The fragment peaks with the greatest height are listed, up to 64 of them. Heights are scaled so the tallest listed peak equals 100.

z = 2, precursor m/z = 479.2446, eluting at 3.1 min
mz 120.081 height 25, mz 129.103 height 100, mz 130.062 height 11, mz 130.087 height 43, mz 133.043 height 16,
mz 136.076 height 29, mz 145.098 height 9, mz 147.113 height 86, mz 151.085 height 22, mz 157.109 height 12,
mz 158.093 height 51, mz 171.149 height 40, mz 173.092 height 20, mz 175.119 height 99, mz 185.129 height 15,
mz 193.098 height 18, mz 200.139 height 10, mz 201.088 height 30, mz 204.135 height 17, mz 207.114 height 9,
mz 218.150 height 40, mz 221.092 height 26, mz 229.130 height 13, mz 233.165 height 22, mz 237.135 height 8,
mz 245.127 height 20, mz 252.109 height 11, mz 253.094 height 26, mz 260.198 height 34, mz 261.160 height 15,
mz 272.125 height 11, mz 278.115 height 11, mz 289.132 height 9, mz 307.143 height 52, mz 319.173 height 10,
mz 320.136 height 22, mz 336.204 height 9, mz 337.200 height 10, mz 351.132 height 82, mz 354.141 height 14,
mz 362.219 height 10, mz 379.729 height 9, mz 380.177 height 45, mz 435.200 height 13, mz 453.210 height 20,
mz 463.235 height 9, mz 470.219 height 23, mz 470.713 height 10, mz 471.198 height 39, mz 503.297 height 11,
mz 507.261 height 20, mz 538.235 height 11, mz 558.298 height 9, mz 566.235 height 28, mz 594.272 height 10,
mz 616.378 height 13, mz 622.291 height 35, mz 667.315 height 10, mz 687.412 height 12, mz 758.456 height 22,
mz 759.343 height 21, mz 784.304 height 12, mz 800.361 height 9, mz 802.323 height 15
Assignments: 147.113 is y1 +K | 307.143 is y2 +C[Carbamidomethyl] | 507.261 is y4 +TV | 622.291 is y5 +N[Deamidated] | 759.343 is y6 +H | 380.177 is y6^2 | 336.204 is b3 +VVH | 129.103 is y1-H2O | 130.087 is y1-NH3 | 289.132 is y2-H2O | 245.127 is y4-H2O^2 | 171.149 is a2 | 354.141 is int HN[Deamidated]T | 453.210 is int VHN[Deamidated]T | 133.043 is Imm-C(cam)
What it could be:
#1 VVHN[Deamidated]TVC[Carbamidomethyl]K (99%)
Modifications: deamidation on N4 and carbamidomethylation on C7
Theoretical neutral mass: 956.4750 Da
Error: -0.3 ppm
Cleavages seen: 5 of 7
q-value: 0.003
Observed mass: 956.475 Da

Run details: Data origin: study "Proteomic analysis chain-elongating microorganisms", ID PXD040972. The sample: organism: Clostridium kluyveri-dominated enrichment culture; material: cell pellet; medium: mineral medium. Proteolysis: trypsin. Fragmentation: HCD; instrument: Q Exactive.